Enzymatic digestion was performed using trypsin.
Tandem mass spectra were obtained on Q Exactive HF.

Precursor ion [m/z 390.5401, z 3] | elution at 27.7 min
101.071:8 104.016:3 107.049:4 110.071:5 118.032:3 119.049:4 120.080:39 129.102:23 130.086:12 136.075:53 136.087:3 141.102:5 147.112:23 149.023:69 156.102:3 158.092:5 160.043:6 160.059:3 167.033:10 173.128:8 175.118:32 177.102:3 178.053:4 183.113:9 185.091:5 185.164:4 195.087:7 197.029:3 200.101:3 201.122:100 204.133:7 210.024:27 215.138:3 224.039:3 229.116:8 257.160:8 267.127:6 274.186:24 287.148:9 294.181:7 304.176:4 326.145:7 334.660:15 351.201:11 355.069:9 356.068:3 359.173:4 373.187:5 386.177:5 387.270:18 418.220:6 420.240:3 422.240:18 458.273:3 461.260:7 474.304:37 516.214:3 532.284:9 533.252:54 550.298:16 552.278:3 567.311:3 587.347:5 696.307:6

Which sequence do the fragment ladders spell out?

With m/z 390.5401 and charge 3+, the precursor has a neutral mass of 1168.598 Da.

y fragments, read from the C-terminus, starting with one water and one proton (19.018):
y1 175.118: +156.100 = R
y2 274.186: +99.068 = V
y3 387.270: +113.084 = L/I
y4 474.304: +87.034 = S
From the last y ion to the whole peptide (MH+): 695.30 = residues not identified by this step

b series, reading in from the N-terminus, initial value a proton (1.007):
b2 304.176: +303.169 = perhaps F + R (order unknown)
b3 418.220: +114.044 = N
b4 533.252: +115.032 = D
b5 696.307: +163.055 = Y

Combined: [303.169 Da]NDYSLVR. These steps give only the mass of each gap. Read L as L or I.

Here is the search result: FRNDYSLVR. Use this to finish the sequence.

303.169 Da is FR, whose residues add up to 303.170.
Total: 1168.599 Da calculated, 1168.598 Da from the precursor.

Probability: 99%
Ion assignments: immonium F (120.080), immonium Y (136.075), y1-NH3 (158.092), y1 (175.118), y2-NH3 (257.160), b4++ (267.127), y2 (274.186), b2-NH3 (287.148), b2 (304.176), internal RND (386.177), y3 (387.270), b3 (418.220), y4 (474.304), b4-NH3 (516.214), b4 (533.252), b5 (696.307)